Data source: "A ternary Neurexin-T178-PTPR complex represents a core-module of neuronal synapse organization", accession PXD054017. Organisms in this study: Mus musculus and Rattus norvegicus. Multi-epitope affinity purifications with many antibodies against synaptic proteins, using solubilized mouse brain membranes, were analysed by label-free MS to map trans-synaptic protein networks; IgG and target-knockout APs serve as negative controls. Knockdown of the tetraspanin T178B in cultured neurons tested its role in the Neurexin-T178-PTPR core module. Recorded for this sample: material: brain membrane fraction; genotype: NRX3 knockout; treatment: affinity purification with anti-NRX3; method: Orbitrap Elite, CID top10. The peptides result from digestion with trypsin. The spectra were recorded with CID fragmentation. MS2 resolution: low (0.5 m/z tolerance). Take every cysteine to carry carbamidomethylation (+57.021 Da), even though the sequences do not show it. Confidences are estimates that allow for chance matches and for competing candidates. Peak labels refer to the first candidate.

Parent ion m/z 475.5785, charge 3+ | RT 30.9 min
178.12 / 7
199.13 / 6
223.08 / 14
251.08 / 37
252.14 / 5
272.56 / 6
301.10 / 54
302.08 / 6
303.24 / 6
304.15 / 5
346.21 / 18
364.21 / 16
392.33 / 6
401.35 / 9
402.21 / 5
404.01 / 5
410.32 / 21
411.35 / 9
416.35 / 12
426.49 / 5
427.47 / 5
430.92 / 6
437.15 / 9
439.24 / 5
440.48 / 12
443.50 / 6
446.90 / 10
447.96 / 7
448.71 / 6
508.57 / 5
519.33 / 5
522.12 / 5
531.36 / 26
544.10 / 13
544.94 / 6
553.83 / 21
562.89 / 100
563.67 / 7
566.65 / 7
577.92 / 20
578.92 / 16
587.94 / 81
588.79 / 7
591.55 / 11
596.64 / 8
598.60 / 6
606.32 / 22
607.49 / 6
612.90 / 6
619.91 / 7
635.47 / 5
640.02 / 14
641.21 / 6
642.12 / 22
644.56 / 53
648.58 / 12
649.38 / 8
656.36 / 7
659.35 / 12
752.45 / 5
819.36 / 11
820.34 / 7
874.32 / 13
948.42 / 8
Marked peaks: {"a2": 223.08, "b2": 251.08, "y3": 301.10, "b3-H2O": 346.21, "b3": 364.21, "y7-H2O 2+": 401.35, "y7 2+": 410.32, "y9 2+": 531.36, "b9-H2O 2+": 553.83, "b9 2+": 562.89, "y10 2+": 587.94, "b10 2+": 591.55, "b5": 606.32, "b5 13C": 607.49, "b11 2+": 640.02, "y11 2+": 644.56, "y6": 659.35, "y7": 819.36, "y7 13C": 820.34, "y8": 948.42}
Possible identities: {"HLLLECDKDGPK": "almost certain, 99%"}
Chemical formula: C61H101N17O20S | Error: +0.5 ppm | Matched intensity: 61% | Backbone bonds with an ion: 9 of 11 | Residues the ladder does not order: D7-D9